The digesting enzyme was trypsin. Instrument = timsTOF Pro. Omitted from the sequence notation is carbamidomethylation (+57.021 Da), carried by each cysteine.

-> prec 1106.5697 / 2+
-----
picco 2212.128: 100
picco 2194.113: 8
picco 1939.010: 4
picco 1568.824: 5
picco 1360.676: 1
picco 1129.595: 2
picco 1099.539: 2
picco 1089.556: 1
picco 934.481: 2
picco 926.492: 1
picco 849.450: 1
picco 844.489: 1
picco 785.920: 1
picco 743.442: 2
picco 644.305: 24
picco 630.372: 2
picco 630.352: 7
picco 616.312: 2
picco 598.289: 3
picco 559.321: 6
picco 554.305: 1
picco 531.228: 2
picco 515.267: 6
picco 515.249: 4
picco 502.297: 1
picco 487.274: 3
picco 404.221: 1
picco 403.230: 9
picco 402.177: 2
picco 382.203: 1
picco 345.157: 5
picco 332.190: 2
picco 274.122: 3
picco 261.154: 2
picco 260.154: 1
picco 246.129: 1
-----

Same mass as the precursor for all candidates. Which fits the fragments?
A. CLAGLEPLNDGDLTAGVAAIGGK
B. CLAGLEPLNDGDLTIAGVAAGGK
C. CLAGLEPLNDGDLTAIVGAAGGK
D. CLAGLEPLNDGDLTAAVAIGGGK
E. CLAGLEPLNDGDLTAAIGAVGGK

B

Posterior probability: 0.99
Peak identities: a2 (246.129), y3 (261.154), b2 (274.122), y4 (332.190), b3 (345.157), b4 (402.177), y5 (403.230), y6 (502.297), b5 (515.267), y7 (559.321), a6 (616.312), y8 (630.352), b6 (644.305), y9 (743.442), y10 (844.489), y18²⁺ (849.450), y20²⁺ (934.481), y17 (1568.824), y21 (1939.010), precursor (2212.128)